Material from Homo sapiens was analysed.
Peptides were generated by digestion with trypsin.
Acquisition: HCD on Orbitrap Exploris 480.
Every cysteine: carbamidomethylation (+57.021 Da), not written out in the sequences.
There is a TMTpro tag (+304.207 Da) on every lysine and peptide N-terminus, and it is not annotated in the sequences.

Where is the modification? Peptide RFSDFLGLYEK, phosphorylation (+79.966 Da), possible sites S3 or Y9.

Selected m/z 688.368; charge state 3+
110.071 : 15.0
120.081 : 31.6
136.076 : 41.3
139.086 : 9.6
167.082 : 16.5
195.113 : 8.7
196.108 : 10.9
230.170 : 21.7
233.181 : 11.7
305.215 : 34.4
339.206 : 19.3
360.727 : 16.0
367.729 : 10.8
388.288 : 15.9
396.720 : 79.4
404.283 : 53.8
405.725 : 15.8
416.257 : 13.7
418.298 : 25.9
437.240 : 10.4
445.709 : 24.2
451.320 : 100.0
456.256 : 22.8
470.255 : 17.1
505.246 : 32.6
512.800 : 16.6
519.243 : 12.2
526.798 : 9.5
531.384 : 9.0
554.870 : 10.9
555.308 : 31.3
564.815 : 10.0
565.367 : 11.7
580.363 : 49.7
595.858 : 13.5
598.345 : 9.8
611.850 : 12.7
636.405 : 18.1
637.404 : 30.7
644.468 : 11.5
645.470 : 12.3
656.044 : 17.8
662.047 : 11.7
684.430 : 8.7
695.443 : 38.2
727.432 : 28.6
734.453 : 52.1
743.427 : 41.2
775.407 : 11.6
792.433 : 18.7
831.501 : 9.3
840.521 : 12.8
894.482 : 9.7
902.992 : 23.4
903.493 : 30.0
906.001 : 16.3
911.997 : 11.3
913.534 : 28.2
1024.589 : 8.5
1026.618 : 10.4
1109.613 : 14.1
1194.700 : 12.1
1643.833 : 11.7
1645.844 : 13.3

The modification sits at S3, so the peptide is RFS(ph)DFLGLYEK. The evidence from b4++ at 445.709, y3 at 743.427 and y5 at 913.534 fits S3 and not Y9.

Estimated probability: 99%
Identified fragments: 120.081 = imm(F), 136.076 = imm(Y), 305.215 = tag ion, 339.206 = b3-H3PO4++, 396.720 = b4-H3PO4++, 445.709 = b4++, 451.320 = y1, 470.255 = b5-H3PO4++, 519.243 = b5++, 526.798 = b6-H3PO4++, 555.308 = b7-H3PO4++, 580.363 = y2, 611.850 = b8-H3PO4++, 743.427 = y3, 792.433 = b4-H3PO4, 913.534 = y5, 1026.618 = y6, 1109.613 = b7-H3PO4